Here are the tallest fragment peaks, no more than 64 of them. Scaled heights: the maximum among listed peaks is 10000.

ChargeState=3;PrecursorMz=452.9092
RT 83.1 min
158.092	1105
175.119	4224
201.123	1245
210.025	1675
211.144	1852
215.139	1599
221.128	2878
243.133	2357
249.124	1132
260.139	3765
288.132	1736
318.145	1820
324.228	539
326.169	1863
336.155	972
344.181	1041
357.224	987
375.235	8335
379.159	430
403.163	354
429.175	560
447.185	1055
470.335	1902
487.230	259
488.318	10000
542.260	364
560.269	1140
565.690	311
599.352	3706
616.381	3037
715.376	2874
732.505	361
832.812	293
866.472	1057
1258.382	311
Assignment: IETFSYQIISR [99%]
Cleavages seen: 7 of 10; Source protein: Complement C5 isoform X1 (c5, A0A1S3PRG9); Residues: 500-510; Observed mass: 1355.706 Da; Order not fixed by the main ion series: I1-E2, S5-Y6, I9-S10
Fragment annotation:
158.092	1105 (y1-17)
175.119	4224 (y1)
201.123	1245 (internal-IS)
210.025	1675 (none)
211.144	1852 (none)
215.139	1599 (a2)
221.128	2878 (internal-TF-28)
243.133	2357 (b2)
249.124	1132 (internal-TF)
260.139	3765 (none)
288.132	1736 (none)
318.145	1820 (internal-TFS-18)
324.228	539 (none)
326.169	1863 (b3-18)
336.155	972 (internal-TFS)
344.181	1041 (b3)
357.224	987 (y3-18)
375.235	8335 (y3)
379.159	430 (internal-SYQ)
403.163	354 (none)
429.175	560 (none)
447.185	1055 (none)
470.335	1902 (none)
487.230	259 (none)
488.318	10000 (y4)
542.260	364 (none)
560.269	1140 (b5-18)
565.690	311 (none)
599.352	3706 (y5-17)
616.381	3037 (y5)
715.376	2874 (none)
732.505	361 (none)
832.812	293 (none)
866.472	1057 (y7)
1258.382	311 (none)

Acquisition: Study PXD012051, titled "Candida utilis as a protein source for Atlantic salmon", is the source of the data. Species: Salmo salar. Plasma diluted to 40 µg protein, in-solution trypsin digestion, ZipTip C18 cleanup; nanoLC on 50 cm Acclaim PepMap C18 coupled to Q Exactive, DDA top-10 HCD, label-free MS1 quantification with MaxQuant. The sample: material: blood plasma. Proteins were proteolysed with trypsin. Measured on Q Exactive.